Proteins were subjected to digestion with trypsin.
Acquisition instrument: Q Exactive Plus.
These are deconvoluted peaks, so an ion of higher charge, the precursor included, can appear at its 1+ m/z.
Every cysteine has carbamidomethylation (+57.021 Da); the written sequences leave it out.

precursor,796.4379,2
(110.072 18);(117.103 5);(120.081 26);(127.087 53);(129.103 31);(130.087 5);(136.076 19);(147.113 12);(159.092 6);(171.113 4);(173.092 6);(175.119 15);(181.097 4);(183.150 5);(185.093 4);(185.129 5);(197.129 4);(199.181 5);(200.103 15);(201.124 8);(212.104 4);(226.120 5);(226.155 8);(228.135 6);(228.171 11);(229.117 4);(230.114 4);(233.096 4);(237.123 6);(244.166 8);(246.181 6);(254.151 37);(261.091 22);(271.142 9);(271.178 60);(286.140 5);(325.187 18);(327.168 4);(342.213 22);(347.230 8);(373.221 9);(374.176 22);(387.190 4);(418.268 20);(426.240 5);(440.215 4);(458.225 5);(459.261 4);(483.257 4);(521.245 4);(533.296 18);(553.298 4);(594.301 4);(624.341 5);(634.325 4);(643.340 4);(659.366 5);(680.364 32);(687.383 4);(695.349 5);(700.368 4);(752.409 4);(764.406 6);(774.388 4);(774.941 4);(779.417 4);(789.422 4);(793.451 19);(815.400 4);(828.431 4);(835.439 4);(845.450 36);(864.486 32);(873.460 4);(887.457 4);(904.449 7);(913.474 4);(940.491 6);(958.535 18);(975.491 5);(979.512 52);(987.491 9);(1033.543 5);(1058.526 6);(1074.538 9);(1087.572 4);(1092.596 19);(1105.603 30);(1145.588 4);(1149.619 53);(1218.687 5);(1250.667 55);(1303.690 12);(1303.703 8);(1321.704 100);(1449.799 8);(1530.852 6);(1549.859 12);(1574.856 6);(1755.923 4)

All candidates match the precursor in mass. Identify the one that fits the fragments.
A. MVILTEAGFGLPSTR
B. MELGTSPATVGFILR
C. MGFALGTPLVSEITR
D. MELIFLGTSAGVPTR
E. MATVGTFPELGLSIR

D fits best.

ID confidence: 0.90
Explained peaks:
175.119: y1
373.221: y3
687.383: y7
845.450: y9
958.535: y10
1105.603: y11
1218.687: y12
261.091: b2
374.176: b3
634.325: b5
828.431: y9-17
233.096: a2
120.081: immonium F